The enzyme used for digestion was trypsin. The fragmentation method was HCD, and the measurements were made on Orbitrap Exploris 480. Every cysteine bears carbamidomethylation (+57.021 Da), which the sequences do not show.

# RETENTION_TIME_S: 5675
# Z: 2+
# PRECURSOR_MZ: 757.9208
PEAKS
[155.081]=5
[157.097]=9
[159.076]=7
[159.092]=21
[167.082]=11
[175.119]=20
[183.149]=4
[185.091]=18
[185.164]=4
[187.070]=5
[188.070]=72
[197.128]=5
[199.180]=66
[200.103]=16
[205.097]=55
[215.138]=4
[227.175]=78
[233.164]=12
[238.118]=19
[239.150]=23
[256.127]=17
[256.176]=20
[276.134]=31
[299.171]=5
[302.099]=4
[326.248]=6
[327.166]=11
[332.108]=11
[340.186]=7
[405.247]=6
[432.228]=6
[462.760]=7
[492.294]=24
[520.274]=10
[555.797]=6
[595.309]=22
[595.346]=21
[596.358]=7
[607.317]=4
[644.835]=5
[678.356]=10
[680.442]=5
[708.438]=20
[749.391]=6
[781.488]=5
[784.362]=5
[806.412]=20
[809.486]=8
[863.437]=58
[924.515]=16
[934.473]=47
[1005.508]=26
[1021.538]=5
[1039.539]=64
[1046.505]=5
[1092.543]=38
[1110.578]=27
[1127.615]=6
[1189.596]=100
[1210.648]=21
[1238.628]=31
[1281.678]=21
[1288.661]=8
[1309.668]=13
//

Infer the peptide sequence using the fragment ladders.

The precursor at m/z 757.9208 with charge 2+ has a neutral mass of 1513.827 Da.

y ladder as read from the C-terminus, with water plus a proton (19.018) as the base:
y1 175.119: +156.101 = R
y? 492.294: +317.175 = an unassigned stretch
y? 607.317: +115.023 = D
y? 678.356: +71.039 = A
y? 749.391: +71.035 = A
y? 806.412: +57.021 = G
y? 863.437: +57.025 = G
y? 934.473: +71.036 = A
y? 1005.508: +71.035 = A
y? 1092.543: +87.035 = S
y? 1189.596: +97.053 = P
y? 1288.661: +99.065 = V
End of the y ladder to MH+: 226.17 = tentatively L/I + L/I

b series | from N-terminus | start H+ (1.007):
b2 227.175: +226.168 = tentatively L/I + L/I
b3 326.248: +99.073 = V

The steps fix [226.168 Da]VPSAAGGAAD[317.175 Da]R, where a mass stands for residues that they leave open.

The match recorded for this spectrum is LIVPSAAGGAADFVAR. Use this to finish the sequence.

226.168: LI, 226.168 by calculation
317.175: FVA, 317.174 by calculation
Total: 1513.825 Da calculated, 1513.827 Da from the precursor.

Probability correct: 99%
Matched peaks:
157.10 internal-PS-CO
159.08 internal-SA
167.08 internal-PS-H2O
175.12 y_1
185.09 internal-PS
187.07 internal-AD
197.13 internal-VP
199.18 a_2
200.10 internal-AAG
227.18 b_2
238.12 internal-PSA-H2O
256.13 internal-PSA
326.25 b_3
327.17 internal-PSAA
492.29 y_4
595.31 y_13++
607.32 y_5
644.84 y_14++
678.36 y_6
749.39 y_7
806.41 y_8
863.44 y_9
934.47 y_10
1005.51 y_11
1092.54 y_12
1189.60 y_13
1288.66 y_14